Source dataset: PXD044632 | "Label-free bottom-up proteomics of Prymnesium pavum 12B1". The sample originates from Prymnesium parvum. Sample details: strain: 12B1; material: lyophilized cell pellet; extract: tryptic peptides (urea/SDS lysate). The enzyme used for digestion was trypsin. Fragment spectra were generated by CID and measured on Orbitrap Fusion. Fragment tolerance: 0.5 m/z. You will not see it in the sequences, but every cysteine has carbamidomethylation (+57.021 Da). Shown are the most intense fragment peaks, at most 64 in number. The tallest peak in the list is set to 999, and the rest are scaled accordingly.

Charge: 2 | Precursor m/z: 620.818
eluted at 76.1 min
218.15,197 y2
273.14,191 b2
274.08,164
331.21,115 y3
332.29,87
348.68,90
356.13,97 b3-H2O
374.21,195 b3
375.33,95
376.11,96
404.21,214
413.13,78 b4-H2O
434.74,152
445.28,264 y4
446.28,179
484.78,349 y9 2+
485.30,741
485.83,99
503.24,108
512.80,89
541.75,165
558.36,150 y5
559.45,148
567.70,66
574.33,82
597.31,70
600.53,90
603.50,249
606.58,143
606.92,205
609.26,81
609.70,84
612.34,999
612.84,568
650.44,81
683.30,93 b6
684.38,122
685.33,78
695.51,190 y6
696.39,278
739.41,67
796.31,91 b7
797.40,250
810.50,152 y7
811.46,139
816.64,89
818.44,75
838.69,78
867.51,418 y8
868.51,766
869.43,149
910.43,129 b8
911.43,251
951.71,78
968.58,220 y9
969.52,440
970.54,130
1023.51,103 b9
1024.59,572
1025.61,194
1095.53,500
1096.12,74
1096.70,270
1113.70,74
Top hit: [Formyl]-MITGDHLNIAK (80%); or none of these (20%)